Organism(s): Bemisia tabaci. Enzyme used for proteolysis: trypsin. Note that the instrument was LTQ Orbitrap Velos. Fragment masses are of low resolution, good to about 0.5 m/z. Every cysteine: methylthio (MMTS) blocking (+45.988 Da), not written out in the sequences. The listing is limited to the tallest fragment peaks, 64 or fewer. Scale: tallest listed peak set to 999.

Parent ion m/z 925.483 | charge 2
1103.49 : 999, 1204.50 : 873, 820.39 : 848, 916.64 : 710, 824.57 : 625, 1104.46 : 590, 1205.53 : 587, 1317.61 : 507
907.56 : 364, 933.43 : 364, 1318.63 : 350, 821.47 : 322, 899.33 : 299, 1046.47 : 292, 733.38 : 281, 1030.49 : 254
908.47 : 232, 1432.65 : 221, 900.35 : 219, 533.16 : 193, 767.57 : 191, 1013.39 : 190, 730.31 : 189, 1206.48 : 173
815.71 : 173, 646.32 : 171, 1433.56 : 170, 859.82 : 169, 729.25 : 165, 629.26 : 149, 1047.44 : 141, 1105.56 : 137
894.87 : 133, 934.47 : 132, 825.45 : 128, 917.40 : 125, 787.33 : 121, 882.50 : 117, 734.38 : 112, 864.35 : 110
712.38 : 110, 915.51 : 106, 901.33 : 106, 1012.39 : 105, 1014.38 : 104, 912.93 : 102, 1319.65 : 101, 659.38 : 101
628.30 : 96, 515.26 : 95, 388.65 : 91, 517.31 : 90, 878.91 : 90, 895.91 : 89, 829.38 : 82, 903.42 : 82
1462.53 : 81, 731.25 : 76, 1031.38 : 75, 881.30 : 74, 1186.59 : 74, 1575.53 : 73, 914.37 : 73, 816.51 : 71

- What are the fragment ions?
  1103.49,y10
1204.50,y11 or b12
820.39,y7
916.64,p-H2O²⁺
824.57,y15²⁺
1104.46,y10+i
1317.61,y12
933.43,y8
1318.63,y12+i
821.47,y7+i
899.33,b9-H2O
1046.47,y9
733.38,y6
1030.49,b10
1432.65,y13
533.16,b5
767.57,y14²⁺
1013.39,b10-NH3
730.31,b7-NH3
646.32,y5 or b6
1433.56,y13+i
859.82,y16²⁺
729.25,b7-H2O
629.26,b6-NH3 or y5-NH3
1047.44,y9+i
934.47,y8+i
787.33,b8-NH3
734.38,y6+i
915.51,y8-H2O
1012.39,b10-H2O
1014.38,b10-NH3+i
659.38,y12²⁺
628.30,b6-H2O or y5-H2O
517.31,y4
1462.53,b14
731.25,b7-NH3+i
1031.38,b10+i
1575.53,b15

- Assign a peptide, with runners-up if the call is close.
  MANTDLTGLLSSEELKK (secure, 99%)

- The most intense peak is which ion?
  For m/z 1103.49, the assignment is y10: the last 10 residues (GLLSSEELKK), charge 1+.